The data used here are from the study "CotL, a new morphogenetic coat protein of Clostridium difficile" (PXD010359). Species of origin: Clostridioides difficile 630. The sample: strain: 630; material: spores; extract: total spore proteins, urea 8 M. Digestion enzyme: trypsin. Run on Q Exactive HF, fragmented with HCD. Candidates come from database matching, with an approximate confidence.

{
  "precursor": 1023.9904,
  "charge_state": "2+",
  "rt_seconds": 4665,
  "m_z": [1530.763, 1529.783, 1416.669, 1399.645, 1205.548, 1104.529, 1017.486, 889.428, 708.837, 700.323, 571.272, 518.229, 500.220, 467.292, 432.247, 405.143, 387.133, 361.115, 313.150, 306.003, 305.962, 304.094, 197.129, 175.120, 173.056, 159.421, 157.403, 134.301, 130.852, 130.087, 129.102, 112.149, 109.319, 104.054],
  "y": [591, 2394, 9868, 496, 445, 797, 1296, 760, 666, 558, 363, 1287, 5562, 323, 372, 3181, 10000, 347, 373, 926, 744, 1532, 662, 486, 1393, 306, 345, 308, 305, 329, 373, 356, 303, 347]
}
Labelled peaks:
387.133 → b3-H2O
1416.669 → y14
500.220 → b4-H2O
405.143 → b3
1529.783 → y15
304.094 → b2
173.056 → b1
1017.486 → y10
518.229 → b4
1104.529 → y11
889.428 → y8
708.837 → y14++
700.323 → y14-NH3++
1399.645 → y14-NH3
175.120 → y1
313.150 → PNT internal
104.054 → imm(M)
Best hit: (carb)-EMTILPNTSGATNAEEAVR (fairly high)
Chemical formula: C83H139N25O33S
Precursor mass error: -1.2 ppm
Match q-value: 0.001
Protein: Thiazole synthase (thiG, Q186R1)
Residues: 63-81
Species: Clostridioides difficile
Order not shown by the fragments: P6-T8, G10-A11, T12-V18